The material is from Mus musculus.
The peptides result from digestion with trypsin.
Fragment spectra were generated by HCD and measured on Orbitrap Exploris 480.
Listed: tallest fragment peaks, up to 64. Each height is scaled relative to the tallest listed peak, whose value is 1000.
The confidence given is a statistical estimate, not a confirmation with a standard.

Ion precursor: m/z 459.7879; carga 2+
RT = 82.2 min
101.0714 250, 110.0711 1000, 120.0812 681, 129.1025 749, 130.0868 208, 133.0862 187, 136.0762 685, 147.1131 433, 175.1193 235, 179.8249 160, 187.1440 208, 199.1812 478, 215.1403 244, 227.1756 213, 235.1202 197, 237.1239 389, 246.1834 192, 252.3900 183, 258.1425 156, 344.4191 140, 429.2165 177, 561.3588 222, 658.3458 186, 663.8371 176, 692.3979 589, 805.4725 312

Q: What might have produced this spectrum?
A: ILMTLTVK [near certain, 99%]

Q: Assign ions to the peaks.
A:
129.1025 y1-H2O
130.0868 y1-NH3
147.1131 y1
199.1812 a2
227.1756 b2
246.1834 y2
561.3588 y5
692.3979 y6
805.4725 y7

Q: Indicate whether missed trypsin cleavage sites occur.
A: No missed sites.

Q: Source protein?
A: 1-phosphatidylinositol 4,5-bisphosphate phosphodiesterase gamma-2 (Plcg2, Q8CIH5), residues 1059 to 1066.